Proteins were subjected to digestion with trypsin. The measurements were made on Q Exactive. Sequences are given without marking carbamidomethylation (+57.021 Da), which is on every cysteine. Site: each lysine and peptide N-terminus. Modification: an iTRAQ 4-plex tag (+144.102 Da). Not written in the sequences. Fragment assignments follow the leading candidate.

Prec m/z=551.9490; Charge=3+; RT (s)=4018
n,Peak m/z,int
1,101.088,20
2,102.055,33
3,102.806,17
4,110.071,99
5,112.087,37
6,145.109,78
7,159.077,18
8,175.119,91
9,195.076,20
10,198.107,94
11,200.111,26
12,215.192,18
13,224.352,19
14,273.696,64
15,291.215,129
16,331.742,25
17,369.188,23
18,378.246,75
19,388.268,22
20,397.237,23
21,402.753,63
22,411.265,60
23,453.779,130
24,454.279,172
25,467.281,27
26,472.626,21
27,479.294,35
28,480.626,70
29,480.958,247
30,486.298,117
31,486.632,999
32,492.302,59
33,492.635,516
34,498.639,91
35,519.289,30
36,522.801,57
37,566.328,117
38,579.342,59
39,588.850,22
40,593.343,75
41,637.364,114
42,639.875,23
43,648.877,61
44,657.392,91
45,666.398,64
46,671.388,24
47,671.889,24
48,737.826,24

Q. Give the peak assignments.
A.
- immonium R-NH3, 112.087
- cleaved tag, 145.109
- y1, 291.215
- y2, 378.246
- y6(2+), 397.237
- y7(2+), 453.779
- y3, 479.294
- prec-H3PO4(3+), 519.289
- y4, 566.328
- y5, 637.364

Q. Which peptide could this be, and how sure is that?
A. RLS[+79.9663]S[+79.9663]LRASTSK [very strong]

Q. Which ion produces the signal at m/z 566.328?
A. m/z 566.328 is y4: the last 4 residues (STSK), charge 1+.

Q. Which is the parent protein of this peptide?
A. Small ribosomal subunit protein eS6 (Rps6, P62754), residues 233 to 243.

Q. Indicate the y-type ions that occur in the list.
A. y1, y2, y3, y4, y5, y6 and y7.

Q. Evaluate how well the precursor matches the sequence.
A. Against the calculated m/z of 551.9491, the error is -0.2 ppm.